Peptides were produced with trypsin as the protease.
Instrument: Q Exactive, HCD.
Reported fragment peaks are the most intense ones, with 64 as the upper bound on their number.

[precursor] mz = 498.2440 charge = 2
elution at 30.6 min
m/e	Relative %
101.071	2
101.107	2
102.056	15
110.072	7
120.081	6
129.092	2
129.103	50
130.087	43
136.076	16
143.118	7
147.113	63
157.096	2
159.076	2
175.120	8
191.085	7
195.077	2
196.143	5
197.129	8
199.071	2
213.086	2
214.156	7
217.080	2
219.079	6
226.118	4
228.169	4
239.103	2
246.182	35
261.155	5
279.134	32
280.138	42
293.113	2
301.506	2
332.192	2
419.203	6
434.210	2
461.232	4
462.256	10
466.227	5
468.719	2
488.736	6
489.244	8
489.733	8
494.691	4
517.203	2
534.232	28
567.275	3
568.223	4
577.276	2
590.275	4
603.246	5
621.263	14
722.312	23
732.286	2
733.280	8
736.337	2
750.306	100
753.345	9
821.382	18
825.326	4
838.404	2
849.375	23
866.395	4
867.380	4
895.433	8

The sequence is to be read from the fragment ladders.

Precursor neutral mass is 994.473 Da (m/z 498.2440, charge state 2+).

y series, read from the C-terminus, starting from water plus a proton (19.018):
y1 147.113: +128.095 = K
y2 246.182: +99.069 = V
y4 462.256: +216.074 = possibly D + T, or E + S
Spacing between the final y ion and MH+: 533.22 = a gap that this step does not resolve

Reading the b ions from the N-terminus, with a proton (1.007) as the start:
b? 419.203: +418.196 = a gap that this step does not resolve
b? 534.232: +115.029 = D
b? 621.263: +87.031 = S
b? 750.306: +129.043 = E
b? 849.375: +99.069 = V
Delta mass, final b ion to full peptide (MH+ minus water): 128.10 = K

What the steps support is (418.196 Da)DSEVK; they leave the rest open.

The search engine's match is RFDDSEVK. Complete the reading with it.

RFD accounts for the 418.196 gap (calc. 418.196).
Peptide mass: 994.472 Da (calculated).

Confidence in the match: high
Ions assigned: 750.306 b6, 147.113 y1, 129.103 y1-H2O, 130.087 y1-NH3, 280.138 y5-H2O^2+, 246.182 y2, 534.232 b4, 722.312 a6, 849.375 b7, 821.382 a7, 102.056 imm E, 621.263 b5, 462.256 y4, 489.733 prec-NH3^2+, 733.280 b6-NH3, 419.203 b3, 120.081 imm F, 228.169 y2-H2O, 217.080 int. SE, 199.071 int. SE-H2O, 101.107 imm K, 517.203 b4-NH3